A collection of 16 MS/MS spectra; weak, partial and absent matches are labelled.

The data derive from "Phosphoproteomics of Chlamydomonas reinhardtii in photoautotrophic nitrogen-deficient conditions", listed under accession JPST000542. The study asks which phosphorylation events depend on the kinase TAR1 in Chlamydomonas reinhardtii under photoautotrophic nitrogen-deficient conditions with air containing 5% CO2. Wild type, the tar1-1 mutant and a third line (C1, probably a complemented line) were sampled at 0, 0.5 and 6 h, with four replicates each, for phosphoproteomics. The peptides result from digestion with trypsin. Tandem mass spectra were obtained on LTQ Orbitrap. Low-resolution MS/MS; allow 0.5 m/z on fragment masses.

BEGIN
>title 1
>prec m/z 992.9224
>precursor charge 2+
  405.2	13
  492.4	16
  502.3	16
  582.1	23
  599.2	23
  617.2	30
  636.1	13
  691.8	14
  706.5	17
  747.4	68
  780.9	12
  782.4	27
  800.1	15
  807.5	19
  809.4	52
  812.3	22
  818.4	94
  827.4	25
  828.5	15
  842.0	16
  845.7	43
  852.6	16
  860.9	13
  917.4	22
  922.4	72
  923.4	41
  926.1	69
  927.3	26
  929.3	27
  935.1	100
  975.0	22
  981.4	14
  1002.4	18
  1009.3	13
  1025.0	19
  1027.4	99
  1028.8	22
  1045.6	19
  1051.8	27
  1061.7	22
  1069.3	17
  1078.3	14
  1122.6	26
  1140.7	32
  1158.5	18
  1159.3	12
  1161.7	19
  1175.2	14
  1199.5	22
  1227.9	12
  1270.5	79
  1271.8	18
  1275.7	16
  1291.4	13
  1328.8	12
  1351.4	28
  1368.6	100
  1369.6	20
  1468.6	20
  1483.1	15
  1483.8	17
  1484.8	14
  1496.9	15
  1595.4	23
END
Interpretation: ESGVEDPLLEAGS(+79.97)ESGGGSK
Certainty: more likely than not, 65%
Alternatives: ESGVEDPLLEAGSES(+79.97)GGGSK, less likely, 30%
Same sequence; the site is what is uncertain.
Interpreted peaks (best match):
| m/z | ion |
|---|---|
| 405.2 | y5 |
| 492.4 | y6 |
| 845.7 | y9 |
| 1045.6 | y11 |
| 1158.5 | y12 |
| 1271.8 | y13 |
| 1368.6 | y14 |
| 1483.8 | y15 |
| 502.3 | b5 |
| 617.2 | b6 |
| 827.4 | b8 |
| 1140.7 | b11 |
| 747.4 | y9-H3PO4 |
| 818.4 | y10-H3PO4 |
| 1270.5 | y14-H3PO4 |
| 599.2 | b6-H2O |
| 809.4 | b8-H2O |
| 922.4 | b9-H2O |
| 1122.6 | b11-H2O |
| 828.5 | b8 isotope |
| 923.4 | b9-H2O isotope |
| 1369.6 | y14 isotope |
| 1484.8 | y15 isotope |

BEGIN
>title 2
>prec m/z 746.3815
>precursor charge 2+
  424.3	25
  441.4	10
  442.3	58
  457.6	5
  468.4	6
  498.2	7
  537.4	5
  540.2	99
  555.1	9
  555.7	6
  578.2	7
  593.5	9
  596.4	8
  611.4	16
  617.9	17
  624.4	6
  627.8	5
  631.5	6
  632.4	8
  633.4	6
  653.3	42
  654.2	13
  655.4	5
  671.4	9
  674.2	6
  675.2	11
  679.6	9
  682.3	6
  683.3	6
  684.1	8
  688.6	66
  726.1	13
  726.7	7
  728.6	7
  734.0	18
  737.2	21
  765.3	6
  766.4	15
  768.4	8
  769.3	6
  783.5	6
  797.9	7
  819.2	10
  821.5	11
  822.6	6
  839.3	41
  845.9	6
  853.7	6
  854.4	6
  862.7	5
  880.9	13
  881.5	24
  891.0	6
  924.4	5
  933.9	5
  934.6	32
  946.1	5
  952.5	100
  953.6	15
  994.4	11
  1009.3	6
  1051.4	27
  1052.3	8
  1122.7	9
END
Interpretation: LAGGAAGLDLLPTS(+79.97)R
Certainty: more likely than not, 65%
Alternatives: LAGGAAGLDLLPT(+79.97)SR, less likely, 35%
Same sequence; the site is what is uncertain.
Interpreted peaks (best match):
| m/z | ion |
|---|---|
| 540.2 | y4 |
| 653.3 | y5 |
| 766.4 | y6 |
| 881.5 | y7 |
| 994.4 | y8 |
| 1051.4 | y9 |
| 1122.7 | y10 |
| 498.2 | b7 |
| 611.4 | b8 |
| 839.3 | b10 |
| 952.5 | b11 |
| 442.3 | y4-H3PO4 |
| 555.1 | y5-H3PO4 |
| 783.5 | y7-H3PO4 |
| 821.5 | b10-H2O |
| 934.6 | b11-H2O |
| 441.4 | b6 or y7++ |
| 737.2 | prec-H2O++ |
| 654.2 | y5 isotope |
| 822.6 | b10-H2O isotope |
| 1052.3 | y9 isotope |

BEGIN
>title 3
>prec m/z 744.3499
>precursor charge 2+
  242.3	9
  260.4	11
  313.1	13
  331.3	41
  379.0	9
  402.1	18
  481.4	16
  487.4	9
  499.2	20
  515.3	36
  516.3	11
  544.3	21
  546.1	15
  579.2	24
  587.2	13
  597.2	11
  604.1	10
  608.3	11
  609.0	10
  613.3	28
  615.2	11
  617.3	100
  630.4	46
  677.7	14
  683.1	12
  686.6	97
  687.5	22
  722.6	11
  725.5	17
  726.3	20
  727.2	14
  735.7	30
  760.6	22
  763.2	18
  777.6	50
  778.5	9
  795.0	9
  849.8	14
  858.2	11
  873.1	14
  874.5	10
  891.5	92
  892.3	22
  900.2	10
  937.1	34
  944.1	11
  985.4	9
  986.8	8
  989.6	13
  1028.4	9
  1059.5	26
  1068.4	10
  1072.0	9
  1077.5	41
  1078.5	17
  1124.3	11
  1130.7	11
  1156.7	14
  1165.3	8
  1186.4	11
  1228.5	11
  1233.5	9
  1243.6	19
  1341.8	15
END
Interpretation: GVS(+79.97)SWNFDLAALK
Certainty: more likely than not, 70%
Alternatives: GVSS(+79.97)WNFDLAALK, less likely, 30%
Same sequence; the site is what is uncertain.
Interpreted peaks (best match):
| m/z | ion |
|---|---|
| 260.4 | y2 |
| 331.3 | y3 |
| 402.1 | y4 |
| 515.3 | y5 |
| 630.4 | y6 |
| 777.6 | y7 |
| 891.5 | y8 |
| 1077.5 | y9 |
| 597.2 | b5 |
| 858.2 | b7 |
| 1228.5 | b11 |
| 1341.8 | b12 |
| 874.5 | y8-NH3 |
| 617.3 | y11-H3PO4++ |
| 499.2 | b5-H3PO4 |
| 579.2 | b5-H2O |
| 1068.4 | b9-H2O |
| 1243.6 | b12-H3PO4 |
| 313.1 | b4-H3PO4 or y3-H2O |
| 613.3 | b6-H3PO4 or y6-NH3 |
| 1059.5 | b10-H3PO4 or y9-H2O |
| 735.7 | prec-H2O++ |
| 516.3 | y5 isotope |
| 778.5 | y7 isotope |
| 1078.5 | y9 isotope |

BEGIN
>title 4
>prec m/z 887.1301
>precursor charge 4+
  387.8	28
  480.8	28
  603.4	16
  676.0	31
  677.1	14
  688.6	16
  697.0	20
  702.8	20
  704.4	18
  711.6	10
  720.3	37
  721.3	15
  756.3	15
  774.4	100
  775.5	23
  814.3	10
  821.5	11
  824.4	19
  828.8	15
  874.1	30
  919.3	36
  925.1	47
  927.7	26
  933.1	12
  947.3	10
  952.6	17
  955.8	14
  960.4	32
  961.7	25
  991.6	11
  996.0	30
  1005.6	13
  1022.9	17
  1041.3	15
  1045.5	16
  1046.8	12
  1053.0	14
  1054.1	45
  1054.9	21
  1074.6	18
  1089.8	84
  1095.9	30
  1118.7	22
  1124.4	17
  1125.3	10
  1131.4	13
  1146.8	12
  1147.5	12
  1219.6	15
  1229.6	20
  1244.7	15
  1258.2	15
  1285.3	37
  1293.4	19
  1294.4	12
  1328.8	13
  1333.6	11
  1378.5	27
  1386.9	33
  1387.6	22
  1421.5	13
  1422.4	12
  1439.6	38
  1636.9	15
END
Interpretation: LGGSQLM(+15.99)EDGNSYAPVFASSDS(+79.97)FEWPTWQSR
Certainty: about even, 50%
Alternatives: LGGSQLM(+15.99)EDGNSYAPVFAS(+79.97)SDSFEWPTWQSR, less likely, 25%; LGGSQLM(+15.99)EDGNSYAPVFASS(+79.97)DSFEWPTWQSR, less likely, 15%
Same sequence; the site is what is uncertain.
Interpreted peaks (best match):
| m/z | ion |
|---|---|
| 774.4 | y6 |
| 387.8 | y6++ |
| 960.4 | y7 |
| 480.8 | y7++ |
| 955.8 | y15++ |
| 1054.1 | y17++ |
| 1089.8 | y18++ |
| 603.4 | b12++ |
| 1439.6 | b14 |
| 927.7 | b18++ |
| 1386.9 | b25++ |
| 1219.6 | y9-NH3 |
| 814.3 | b8-H2O |
| 1244.7 | b24-H3PO4++ |
| 1005.6 | y16++ or b20-H2O++ |
| 775.5 | y6 isotope |

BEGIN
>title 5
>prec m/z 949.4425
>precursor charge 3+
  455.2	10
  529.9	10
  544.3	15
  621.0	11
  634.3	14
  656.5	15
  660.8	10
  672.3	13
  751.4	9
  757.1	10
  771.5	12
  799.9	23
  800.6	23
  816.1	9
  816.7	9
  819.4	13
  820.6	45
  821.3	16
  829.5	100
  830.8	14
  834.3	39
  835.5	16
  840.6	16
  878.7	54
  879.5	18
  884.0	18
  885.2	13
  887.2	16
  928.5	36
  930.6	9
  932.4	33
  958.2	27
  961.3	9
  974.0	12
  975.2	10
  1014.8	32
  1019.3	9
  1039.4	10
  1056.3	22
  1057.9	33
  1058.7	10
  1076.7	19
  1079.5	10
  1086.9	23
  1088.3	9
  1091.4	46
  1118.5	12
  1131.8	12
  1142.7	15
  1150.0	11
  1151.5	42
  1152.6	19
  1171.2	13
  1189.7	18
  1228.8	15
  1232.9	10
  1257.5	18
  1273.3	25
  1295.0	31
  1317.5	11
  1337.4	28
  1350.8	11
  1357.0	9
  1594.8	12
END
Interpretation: SS(+79.97)GAYDASISAVQAM(+15.99)AALQQQQQLQR
Certainty: more likely than not, 75%
Alternatives: S(+79.97)SGAYDASISAVQAM(+15.99)AALQQQQQLQR, less likely, 10%; SSGAY(+79.97)DASISAVQAM(+15.99)AALQQQQQLQR, less likely, 10%
Same sequence; the site is what is uncertain.
Interpreted peaks (best match):
| m/z | ion |
|---|---|
| 544.3 | y4 |
| 672.3 | y5 |
| 800.6 | y6 |
| 928.5 | y7 |
| 621.0 | y10++ |
| 656.5 | y11++ |
| 829.5 | y14++ |
| 958.2 | y17++ |
| 1014.8 | y18++ |
| 1057.9 | y19++ |
| 1151.5 | y21++ |
| 1232.9 | y22++ |
| 819.4 | b8 |
| 932.4 | b9 |
| 1019.3 | b10 |
| 1189.7 | b12 |
| 1317.5 | b13 |
| 1088.3 | b21++ |
| 634.3 | b7-H3PO4 |
| 834.3 | b9-H3PO4 |
| 1091.4 | b12-H3PO4 |
| 835.5 | b9-H3PO4 isotope |

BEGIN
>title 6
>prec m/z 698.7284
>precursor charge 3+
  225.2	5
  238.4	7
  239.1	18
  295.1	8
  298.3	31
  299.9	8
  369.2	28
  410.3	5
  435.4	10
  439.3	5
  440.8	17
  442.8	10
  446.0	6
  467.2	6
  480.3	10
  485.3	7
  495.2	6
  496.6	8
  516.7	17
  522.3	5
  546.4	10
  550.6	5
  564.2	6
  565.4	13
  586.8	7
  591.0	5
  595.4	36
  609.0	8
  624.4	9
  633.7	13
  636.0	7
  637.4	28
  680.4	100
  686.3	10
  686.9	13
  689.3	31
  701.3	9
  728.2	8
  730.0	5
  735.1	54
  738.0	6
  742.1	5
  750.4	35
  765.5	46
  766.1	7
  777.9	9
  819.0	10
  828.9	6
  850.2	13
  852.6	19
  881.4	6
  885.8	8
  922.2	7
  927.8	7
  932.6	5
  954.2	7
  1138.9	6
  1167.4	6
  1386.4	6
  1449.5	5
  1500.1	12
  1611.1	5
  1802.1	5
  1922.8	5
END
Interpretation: AAS(+79.97)GALALPPSLLSGLPPILR
Certainty: highly likely, 90%
Mods: phosphorylation on S3; Chemical formula: C93H161N24O28P; Backbone bonds with an ion: 6 of 20
Interpreted peaks:
| m/z | ion |
|---|---|
| 595.4 | y5 |
| 298.3 | y5++ |
| 765.5 | y7 |
| 852.6 | y8 |
| 680.4 | y13++ |
| 828.9 | y16++ |
| 735.1 | b8 |
| 565.4 | b12++ |
| 750.4 | b16++ |
| 480.3 | y4-H2O |
| 728.2 | y14-H2O++ |
| 927.8 | y19-H3PO4++ |
| 637.4 | b8-H3PO4 |
| 516.7 | b12-H3PO4++ |
| 701.3 | b16-H3PO4++ |

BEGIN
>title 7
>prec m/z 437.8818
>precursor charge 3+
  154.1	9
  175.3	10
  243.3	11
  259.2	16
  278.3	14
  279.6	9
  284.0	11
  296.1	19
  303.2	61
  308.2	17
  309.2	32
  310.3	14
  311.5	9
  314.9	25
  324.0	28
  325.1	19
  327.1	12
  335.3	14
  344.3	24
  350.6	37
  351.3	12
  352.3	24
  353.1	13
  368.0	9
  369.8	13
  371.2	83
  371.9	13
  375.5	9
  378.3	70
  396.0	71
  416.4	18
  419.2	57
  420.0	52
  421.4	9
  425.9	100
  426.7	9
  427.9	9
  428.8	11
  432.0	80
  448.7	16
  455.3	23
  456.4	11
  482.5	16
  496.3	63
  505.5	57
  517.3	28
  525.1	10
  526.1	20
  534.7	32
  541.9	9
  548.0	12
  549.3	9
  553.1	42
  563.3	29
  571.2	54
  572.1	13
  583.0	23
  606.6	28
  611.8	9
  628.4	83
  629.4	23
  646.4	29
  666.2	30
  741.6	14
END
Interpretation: AGS(+79.97)GSILETLQR
Certainty: about even, 55%
Alternatives: AGSGS(+79.97)ILETLQR, about even, 45%
Same sequence; the site is what is uncertain.
Interpreted peaks (best match):
| m/z | ion |
|---|---|
| 303.2 | y2 |
| 416.4 | y3 |
| 517.3 | y4 |
| 646.4 | y5 |
| 296.1 | b3 |
| 353.1 | b4 |
| 553.1 | b6 |
| 666.2 | b7 |
| 448.7 | b9++ |
| 505.5 | b10++ |
| 496.3 | b10-H2O++ |
| 432.0 | prec-H2O+++ |

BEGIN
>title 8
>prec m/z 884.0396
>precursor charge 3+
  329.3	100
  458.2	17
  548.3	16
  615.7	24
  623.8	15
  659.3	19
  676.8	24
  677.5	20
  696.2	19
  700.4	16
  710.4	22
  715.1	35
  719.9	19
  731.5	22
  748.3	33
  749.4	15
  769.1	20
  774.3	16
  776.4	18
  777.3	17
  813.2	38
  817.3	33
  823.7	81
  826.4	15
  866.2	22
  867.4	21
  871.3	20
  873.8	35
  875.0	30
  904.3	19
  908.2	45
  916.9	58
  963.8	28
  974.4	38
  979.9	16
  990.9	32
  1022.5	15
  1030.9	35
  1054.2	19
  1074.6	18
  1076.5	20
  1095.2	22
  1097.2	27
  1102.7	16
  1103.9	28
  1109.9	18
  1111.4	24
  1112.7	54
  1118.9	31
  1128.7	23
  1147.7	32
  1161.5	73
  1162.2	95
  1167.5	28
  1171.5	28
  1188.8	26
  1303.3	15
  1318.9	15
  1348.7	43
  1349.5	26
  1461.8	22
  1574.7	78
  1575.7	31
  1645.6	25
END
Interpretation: LGEPGS(+79.97)GPDDDEVLLATSDDEEPGR
Certainty: highly likely, 90%
Mods: phosphorylation on S6; Chemical formula: C105H165N28O50P; Backbone bonds with an ion: 7 of 24
Interpreted peaks:
| m/z | ion |
|---|---|
| 329.3 | y3 |
| 458.2 | y4 |
| 817.3 | y7 |
| 904.3 | y8 |
| 1076.5 | y10 |
| 1348.7 | b13 |
| 731.5 | b14++ |
| 1574.7 | b15 |
| 873.8 | b17++ |
| 1097.2 | b21++ |
| 1161.5 | b22++ |
| 1171.5 | y11-H2O |
| 677.5 | b8-H3PO4 |
| 1022.5 | b11-H3PO4 |
| 774.3 | b16-H3PO4++ |
| 1112.7 | b22-H3PO4++ |
| 823.7 | y15++ or b16++ |
| 1645.6 | b16 or y15 |
| 1349.5 | b13 isotope |
| 1575.7 | b15 isotope |

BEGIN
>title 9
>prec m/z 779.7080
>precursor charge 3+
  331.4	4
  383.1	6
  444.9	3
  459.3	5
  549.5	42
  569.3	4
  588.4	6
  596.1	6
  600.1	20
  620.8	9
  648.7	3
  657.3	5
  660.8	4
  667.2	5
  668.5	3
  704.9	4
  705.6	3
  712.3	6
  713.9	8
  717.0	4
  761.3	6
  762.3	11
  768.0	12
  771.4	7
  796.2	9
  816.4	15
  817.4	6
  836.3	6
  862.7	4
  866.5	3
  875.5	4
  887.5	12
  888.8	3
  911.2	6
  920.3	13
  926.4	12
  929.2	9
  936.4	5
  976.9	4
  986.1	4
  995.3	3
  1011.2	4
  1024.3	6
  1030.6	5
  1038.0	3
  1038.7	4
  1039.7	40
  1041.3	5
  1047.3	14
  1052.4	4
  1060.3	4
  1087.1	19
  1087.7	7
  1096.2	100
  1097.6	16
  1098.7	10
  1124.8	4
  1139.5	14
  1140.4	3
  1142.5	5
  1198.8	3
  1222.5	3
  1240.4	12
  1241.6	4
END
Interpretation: SLS(+79.97)LDAEDLDTPIADLEQALK
Certainty: more likely than not, 65%
Alternatives: S(+79.97)LSLDAEDLDTPIADLEQALK, less likely, 30%
Same sequence; the site is what is uncertain.
Interpreted peaks (best match):
| m/z | ion |
|---|---|
| 331.4 | y3 |
| 459.3 | y4 |
| 588.4 | y5 |
| 816.4 | y7 |
| 887.5 | y8 |
| 1097.6 | y10 |
| 549.5 | y10++ |
| 1198.8 | y11 |
| 600.1 | y11++ |
| 657.3 | y12++ |
| 713.9 | y13++ |
| 771.4 | y14++ |
| 929.2 | y17++ |
| 596.1 | b5 |
| 667.2 | b6 |
| 796.2 | b7 |
| 911.2 | b8 |
| 1024.3 | b9 |
| 1139.5 | b10 |
| 1240.4 | b11 |
| 620.8 | b11++ |
| 875.5 | b16++ |
| 1039.7 | b19++ |
| 1096.2 | b20++ |
| 762.3 | y14-H2O++ |
| 383.1 | b4-H3PO4 |
| 569.3 | b6-H3PO4 |
| 926.4 | b9-H3PO4 |
| 1142.5 | b11-H3PO4 |
| 1222.5 | b11-H2O |
| 712.3 | b14-H3PO4++ |
| 1047.3 | b20-H3PO4++ |
| 1087.1 | b20-H2O++ |
| 920.3 | y17-H2O++ or y17-NH3++ |
| 817.4 | y7 isotope |
| 1098.7 | y10 isotope |
| 1140.4 | b10 isotope |

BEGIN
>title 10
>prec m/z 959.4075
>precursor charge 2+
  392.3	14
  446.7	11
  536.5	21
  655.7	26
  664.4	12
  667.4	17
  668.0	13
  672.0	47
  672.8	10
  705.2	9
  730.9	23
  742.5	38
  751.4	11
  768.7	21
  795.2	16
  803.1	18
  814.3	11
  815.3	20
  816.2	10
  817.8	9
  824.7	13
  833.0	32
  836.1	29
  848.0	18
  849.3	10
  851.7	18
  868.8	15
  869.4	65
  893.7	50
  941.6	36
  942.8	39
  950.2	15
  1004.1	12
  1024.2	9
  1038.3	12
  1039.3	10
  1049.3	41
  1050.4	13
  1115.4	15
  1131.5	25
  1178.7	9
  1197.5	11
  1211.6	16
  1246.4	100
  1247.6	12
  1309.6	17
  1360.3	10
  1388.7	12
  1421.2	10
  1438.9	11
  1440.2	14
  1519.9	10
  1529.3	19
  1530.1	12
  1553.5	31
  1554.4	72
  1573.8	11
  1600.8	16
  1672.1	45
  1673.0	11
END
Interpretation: SYNPPLPS(+79.97)IFM(+15.99)DAAANN
Certainty: highly likely, 90%
Mods: phosphorylation on S8 and oxidation on M11; Chemical formula: C81H121N20O30PS; Backbone bonds with an ion: 4 of 16
Interpreted peaks:
| m/z | ion |
|---|---|
| 869.4 | y8 |
| 1246.4 | y11 |
| 1553.5 | y14 |
| 672.0 | b6 |
| 1049.3 | b9 |
| 1529.3 | b13 |
| 751.4 | b7-H2O |
| 1360.3 | b12-H3PO4 |
| 1573.8 | b15-H3PO4 |
| 950.2 | prec-H2O++ |
| 1050.4 | b9 isotope |
| 1247.6 | y11 isotope |
| 1530.1 | b13 isotope |

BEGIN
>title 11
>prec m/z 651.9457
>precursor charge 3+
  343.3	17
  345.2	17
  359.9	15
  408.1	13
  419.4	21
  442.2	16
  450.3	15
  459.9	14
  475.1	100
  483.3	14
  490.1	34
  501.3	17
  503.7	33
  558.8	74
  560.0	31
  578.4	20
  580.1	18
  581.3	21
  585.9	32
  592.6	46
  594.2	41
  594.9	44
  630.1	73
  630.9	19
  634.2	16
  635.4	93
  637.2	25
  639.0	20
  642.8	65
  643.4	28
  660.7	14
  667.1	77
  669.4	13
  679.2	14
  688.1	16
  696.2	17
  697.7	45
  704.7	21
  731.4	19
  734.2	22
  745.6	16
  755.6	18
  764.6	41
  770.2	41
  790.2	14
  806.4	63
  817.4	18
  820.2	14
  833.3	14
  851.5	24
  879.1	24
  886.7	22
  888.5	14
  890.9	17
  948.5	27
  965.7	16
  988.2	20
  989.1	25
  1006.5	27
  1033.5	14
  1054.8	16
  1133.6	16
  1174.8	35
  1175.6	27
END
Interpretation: GSDS(+79.97)PATAAPAPALSEM(+15.99)ER
Certainty: more likely than not, 75%
Alternatives: GS(+79.97)DSPATAAPAPALSEM(+15.99)ER, less likely, 25%
Same sequence; the site is what is uncertain.
Interpreted peaks (best match):
| m/z | ion |
|---|---|
| 580.1 | y4 |
| 667.1 | y5 |
| 851.5 | y7 |
| 948.5 | y8 |
| 475.1 | y8++ |
| 558.8 | y10++ |
| 594.2 | y11++ |
| 630.1 | y12++ |
| 764.6 | y15++ |
| 696.2 | b7 |
| 1006.5 | b11 |
| 688.1 | b15++ |
| 669.4 | b8-H3PO4 |
| 419.4 | b10-H3PO4++ |
| 635.4 | b14-H2O++ |
| 639.0 | b15-H3PO4++ |
| 503.7 | b11++ or b12-H3PO4++ |

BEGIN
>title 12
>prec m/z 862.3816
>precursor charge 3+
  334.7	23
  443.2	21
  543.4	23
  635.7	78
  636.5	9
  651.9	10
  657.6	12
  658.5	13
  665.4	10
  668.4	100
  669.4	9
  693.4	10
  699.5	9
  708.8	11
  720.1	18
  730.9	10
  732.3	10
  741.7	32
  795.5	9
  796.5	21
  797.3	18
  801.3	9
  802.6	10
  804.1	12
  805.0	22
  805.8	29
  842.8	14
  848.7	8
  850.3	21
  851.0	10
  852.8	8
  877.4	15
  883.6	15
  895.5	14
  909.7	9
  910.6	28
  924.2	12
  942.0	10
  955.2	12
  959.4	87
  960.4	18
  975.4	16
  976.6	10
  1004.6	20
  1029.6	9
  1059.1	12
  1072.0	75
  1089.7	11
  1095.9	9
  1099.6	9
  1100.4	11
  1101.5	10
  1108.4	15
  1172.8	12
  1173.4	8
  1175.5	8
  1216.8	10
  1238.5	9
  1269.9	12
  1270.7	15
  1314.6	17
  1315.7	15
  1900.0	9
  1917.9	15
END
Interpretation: AQALADSYGM(+15.99)VDS(+79.97)PSLSGAPGAPGGGR
Certainty: more likely than not, 75%
Alternatives: AQALADSYGM(+15.99)VDSPS(+79.97)LSGAPGAPGGGR, less likely, 5%; AQALADSYGM(+15.99)VDSPSLS(+79.97)GAPGAPGGGR, less likely, 5%
Same sequence; the site is what is uncertain.
Interpreted peaks (best match):
| m/z | ion |
|---|---|
| 443.2 | y5 |
| 668.4 | y8 |
| 334.7 | y8++ |
| 796.5 | y10 |
| 877.4 | b9 |
| 1238.5 | b12 |
| 795.5 | b15++ |
| 895.5 | b17++ |
| 924.2 | b18++ |
| 1917.9 | b19 |
| 959.4 | b19++ |
| 1072.0 | b22++ |
| 665.4 | y15-H2O++ |
| 910.6 | b19-H3PO4++ |
| 1100.4 | b24-H3PO4++ |
| 732.3 | y16++ or y17-H3PO4++ |
| 883.6 | y19++ or y11 |
| 669.4 | y8 isotope |

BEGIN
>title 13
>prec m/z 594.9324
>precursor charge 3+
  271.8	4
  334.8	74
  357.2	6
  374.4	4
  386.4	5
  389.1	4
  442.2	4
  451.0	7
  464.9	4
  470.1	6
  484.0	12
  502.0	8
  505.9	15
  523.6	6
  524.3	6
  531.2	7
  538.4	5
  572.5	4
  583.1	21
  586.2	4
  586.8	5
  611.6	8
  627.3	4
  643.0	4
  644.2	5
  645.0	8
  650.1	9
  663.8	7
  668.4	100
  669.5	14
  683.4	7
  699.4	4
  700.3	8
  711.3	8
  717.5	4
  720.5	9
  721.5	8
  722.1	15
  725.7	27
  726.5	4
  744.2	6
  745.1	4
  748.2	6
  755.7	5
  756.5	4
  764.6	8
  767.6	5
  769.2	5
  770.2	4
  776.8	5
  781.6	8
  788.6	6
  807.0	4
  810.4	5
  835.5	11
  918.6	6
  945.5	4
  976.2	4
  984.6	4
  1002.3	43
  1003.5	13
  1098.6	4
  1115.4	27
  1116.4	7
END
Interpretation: M(+15.99)SQS(+79.97)GSLSGALPGGANPR
Certainty: less likely, 30%
Alternatives: M(+15.99)S(+79.97)QSGSLSGALPGGANPR, less likely, 30%; M(+15.99)SQSGS(+79.97)LSGALPGGANPR, less likely, 20%; M(+15.99)SQSGSLS(+79.97)GALPGGANPR, less likely, 5%
Same sequence; the site is what is uncertain.
Interpreted peaks (best match):
| m/z | ion |
|---|---|
| 668.4 | y7 |
| 334.8 | y7++ |
| 1002.3 | b10 |
| 502.0 | b10++ |
| 1115.4 | b11 |
| 663.8 | b14++ |
| 835.5 | y9-NH3 |
| 650.1 | b15-H3PO4++ or y7-H2O |
| 669.5 | y7 isotope |
| 1116.4 | b11 isotope |

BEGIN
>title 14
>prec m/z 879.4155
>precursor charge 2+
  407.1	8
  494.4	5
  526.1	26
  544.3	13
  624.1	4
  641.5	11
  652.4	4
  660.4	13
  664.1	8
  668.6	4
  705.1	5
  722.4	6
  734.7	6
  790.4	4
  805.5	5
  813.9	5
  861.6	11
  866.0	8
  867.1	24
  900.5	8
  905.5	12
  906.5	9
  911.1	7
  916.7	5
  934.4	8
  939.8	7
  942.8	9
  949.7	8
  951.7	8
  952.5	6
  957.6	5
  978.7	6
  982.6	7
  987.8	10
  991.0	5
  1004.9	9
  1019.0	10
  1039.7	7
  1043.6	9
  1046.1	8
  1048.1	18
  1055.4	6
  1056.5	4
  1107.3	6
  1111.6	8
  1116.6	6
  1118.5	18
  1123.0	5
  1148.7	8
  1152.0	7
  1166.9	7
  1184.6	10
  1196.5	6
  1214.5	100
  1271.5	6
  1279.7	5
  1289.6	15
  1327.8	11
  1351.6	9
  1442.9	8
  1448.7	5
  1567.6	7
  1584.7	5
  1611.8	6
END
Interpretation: DTVDIPIVEIAS(+79.97)DYK
Certainty: almost certain, 98%
Mods: phosphorylation on S12; Chemical formula: C75H121N16O30P; Backbone bonds with an ion: 9 of 14
Interpreted peaks:
| m/z | ion |
|---|---|
| 905.5 | y7 |
| 1214.5 | y10 |
| 1327.8 | y11 |
| 1442.9 | y12 |
| 544.3 | b5 |
| 641.5 | b6 |
| 982.6 | b9 |
| 1166.9 | b11 |
| 1448.7 | b13 |
| 1611.8 | b14 |
| 494.4 | y4-H3PO4 |
| 1116.6 | y10-H3PO4 |
| 1148.7 | b11-H2O |

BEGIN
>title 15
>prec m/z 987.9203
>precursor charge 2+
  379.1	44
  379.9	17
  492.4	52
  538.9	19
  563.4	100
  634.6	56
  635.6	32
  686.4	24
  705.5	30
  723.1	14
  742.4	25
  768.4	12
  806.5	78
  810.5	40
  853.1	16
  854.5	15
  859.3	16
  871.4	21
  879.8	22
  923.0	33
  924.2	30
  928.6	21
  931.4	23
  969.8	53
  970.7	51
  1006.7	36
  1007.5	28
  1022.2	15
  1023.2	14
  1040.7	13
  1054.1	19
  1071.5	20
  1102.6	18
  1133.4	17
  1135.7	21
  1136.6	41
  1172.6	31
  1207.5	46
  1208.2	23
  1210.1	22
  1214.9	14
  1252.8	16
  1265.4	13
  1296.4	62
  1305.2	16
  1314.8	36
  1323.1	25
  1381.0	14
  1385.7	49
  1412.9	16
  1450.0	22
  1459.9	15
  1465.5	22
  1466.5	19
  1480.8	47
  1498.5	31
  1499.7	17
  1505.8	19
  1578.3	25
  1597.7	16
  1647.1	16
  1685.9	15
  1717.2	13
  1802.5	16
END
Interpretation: EELGS(+79.97)DEEAETAAALFGR
Certainty: almost certain, 99%
Mods: phosphorylation on S5; Chemical formula: C79H124N21O36P; Backbone bonds with an ion: 8 of 17
Interpreted peaks:
| m/z | ion |
|---|---|
| 379.1 | y3 |
| 492.4 | y4 |
| 563.4 | y5 |
| 634.6 | y6 |
| 705.5 | y7 |
| 806.5 | y8 |
| 1006.7 | y10 |
| 1135.7 | y11 |
| 1505.8 | y15-H3PO4 |
| 742.4 | b7-H3PO4 |
| 871.4 | b8-H3PO4 |
| 1071.5 | b10-H3PO4 |
| 1172.6 | b11-H3PO4 |
| 1385.7 | b14-H3PO4 |
| 1007.5 | y10 isotope |

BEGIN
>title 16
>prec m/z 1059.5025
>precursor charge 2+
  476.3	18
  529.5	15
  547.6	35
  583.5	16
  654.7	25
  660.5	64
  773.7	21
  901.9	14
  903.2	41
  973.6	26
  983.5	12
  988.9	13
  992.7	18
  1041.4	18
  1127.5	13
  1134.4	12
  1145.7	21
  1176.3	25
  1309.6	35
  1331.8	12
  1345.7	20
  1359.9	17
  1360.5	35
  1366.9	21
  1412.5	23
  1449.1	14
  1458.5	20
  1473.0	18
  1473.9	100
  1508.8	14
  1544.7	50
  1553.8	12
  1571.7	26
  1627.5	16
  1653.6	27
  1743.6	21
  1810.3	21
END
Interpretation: TLDLS(+79.97)AADDYAELLATTVR
Certainty: about even, 60%
Alternatives: T(+79.97)LDLSAADDYAELLATTVR, less likely, 35%; TLDLSAADDY(+79.97)AELLATTVR, less likely, 5%
Same sequence; the site is what is uncertain.
Interpreted peaks (best match):
| m/z | ion |
|---|---|
| 476.3 | y4 |
| 547.6 | y5 |
| 660.5 | y6 |
| 773.7 | y7 |
| 973.6 | y9 |
| 1366.9 | y12 |
| 1508.8 | y14 |
| 1145.7 | b10 |
| 1345.7 | b12 |
| 1458.5 | b13 |
| 1571.7 | b14 |
| 1743.6 | b16 |
| 583.5 | b6-H3PO4 |
| 1127.5 | b10-H2O |
| 1360.5 | b13-H3PO4 |
| 1473.9 | b14-H3PO4 |
| 1553.8 | b14-H2O |
| 1544.7 | b15-H3PO4 |